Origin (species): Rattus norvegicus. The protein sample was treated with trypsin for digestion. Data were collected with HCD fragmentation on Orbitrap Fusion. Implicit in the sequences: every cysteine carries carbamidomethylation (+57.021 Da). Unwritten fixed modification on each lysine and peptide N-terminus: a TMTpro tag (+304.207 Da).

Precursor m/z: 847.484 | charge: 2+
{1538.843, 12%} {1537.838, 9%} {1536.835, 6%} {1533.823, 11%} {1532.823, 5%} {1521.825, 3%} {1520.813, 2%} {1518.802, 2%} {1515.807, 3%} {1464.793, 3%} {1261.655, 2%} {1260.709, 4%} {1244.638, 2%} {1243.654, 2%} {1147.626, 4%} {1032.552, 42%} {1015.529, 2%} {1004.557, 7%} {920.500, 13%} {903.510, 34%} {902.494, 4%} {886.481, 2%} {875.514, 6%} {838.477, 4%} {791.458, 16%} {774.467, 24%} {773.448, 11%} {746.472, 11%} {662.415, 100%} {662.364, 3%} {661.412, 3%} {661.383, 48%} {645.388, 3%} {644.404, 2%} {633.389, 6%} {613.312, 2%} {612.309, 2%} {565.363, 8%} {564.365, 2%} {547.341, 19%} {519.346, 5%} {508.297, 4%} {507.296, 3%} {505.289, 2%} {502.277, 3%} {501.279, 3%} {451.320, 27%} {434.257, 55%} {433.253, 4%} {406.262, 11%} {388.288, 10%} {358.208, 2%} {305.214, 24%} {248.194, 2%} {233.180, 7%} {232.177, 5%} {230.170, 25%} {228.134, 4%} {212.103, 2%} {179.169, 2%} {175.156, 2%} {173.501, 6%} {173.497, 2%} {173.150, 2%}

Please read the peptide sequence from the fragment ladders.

For the precursor at m/z 847.484 in charge state 2+, the neutral mass is 1692.953 Da.

We read the y series from the C-terminus, starting from water plus a proton (19.018):
y1 451.320: +432.302 = K(+304.21)
y2 565.363: +114.043 = N
y3 662.415: +97.052 = P
y4 791.458: +129.043 = E
y5 920.500: +129.042 = E
y7 1147.626: +227.126 = tentatively A + R, or L/I + N, or Q + V, order unknown
y8 1260.709: +113.083 = L/I
Beyond the last y ion, up to the whole peptide (MH+): 433.25 = E with the terminal +304.21

b ions read from the N-terminal end; the starting point is a proton (1.007):
b1 434.257: +433.250 = E with the terminal +304.21
b2 547.341: +113.084 = L/I
b3 661.383: +114.042 = N
b4 774.467: +113.084 = L/I
b5 903.510: +129.043 = E
b6 1032.552: +129.042 = E
b8 1243.654: +211.102 = tentatively N + P, order unknown
(MH+ - H2O) less the final b ion: 432.30 = K(+304.21)

The peptide matched here is ELNIEEPNK; its mass is calculated as 1692.954 Da. Caveat: nothing in these steps tells L from I.

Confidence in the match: very high, 99%
Annotated peaks: 451.32 is y1, 565.36 is y2, 662.42 is y3, 791.46 is y4, 920.50 is y5, 1147.63 is y7, 1260.71 is y8, 434.26 is b1, 547.34 is b2, 661.38 is b3, 774.47 is b4, 903.51 is b5, 1032.55 is b6, 1243.65 is b8, 644.40 is y3-H2O, 645.39 is y3-NH3, 773.45 is y4-H2O, 902.49 is y5-H2O, 886.48 is b5-NH3, 1015.53 is b6-NH3, 406.26 is a1, 519.35 is a2, 633.39 is a3, 746.47 is a4, 875.51 is a5, 1004.56 is a6, 838.48 is parent-H2O^2+, 212.10 is PN internal, 228.13 is LN internal, 305.21 is intact tag